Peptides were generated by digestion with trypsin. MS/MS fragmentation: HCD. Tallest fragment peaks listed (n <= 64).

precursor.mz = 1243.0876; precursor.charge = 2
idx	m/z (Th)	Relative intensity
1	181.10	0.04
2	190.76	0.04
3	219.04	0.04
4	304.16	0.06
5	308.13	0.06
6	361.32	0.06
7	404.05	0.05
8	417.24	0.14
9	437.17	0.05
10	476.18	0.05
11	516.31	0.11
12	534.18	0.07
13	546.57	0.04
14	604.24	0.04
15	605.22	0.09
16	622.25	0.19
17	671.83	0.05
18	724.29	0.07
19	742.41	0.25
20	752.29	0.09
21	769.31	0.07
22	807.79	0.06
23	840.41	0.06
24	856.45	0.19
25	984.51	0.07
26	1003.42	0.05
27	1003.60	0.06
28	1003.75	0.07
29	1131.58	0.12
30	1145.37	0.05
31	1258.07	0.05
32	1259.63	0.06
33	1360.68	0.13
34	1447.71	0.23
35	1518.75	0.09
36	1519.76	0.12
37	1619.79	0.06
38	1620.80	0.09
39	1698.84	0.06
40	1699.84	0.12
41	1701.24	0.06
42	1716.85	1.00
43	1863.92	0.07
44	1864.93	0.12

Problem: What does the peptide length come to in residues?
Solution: Residues: 22.

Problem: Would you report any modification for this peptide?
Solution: The answer is no.

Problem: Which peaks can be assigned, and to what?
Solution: 304.16 -> y2, 308.13 -> b3, 417.24 -> y3, 437.17 -> b4, 516.31 -> y4, 534.18 -> b5-NH3, 604.24 -> b6-H2O, 605.22 -> b6-NH3, 622.25 -> b6, 742.41 -> y6, 752.29 -> b7-NH3, 769.31 -> b7, 856.45 -> y7, 984.51 -> y8, 1131.58 -> y9, 1259.63 -> y10, 1360.68 -> y11, 1447.71 -> y12, 1518.75 -> y13, 1519.76 -> y13 13C, 1619.79 -> y14, 1620.80 -> y14 13C, 1698.84 -> y15-H2O, 1699.84 -> y15-NH3, 1716.85 -> y15, 1863.92 -> y16, 1864.93 -> y16 13C

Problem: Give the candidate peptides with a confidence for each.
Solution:
* SGYENAFPTASTQFQNPEVLER (0.99)

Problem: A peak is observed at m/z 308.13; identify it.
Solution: That's b3 at m/z 308.13, in other words the first 3 residues (SGY), charge 1+.

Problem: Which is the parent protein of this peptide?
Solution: Polysulfide reductase, subunit B, putative (CT2241, Q8KAC2), residues 93 to 114.

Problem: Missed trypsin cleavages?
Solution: None.

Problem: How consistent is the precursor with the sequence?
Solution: Calculated m/z: 1243.0851; error: +2.0 ppm.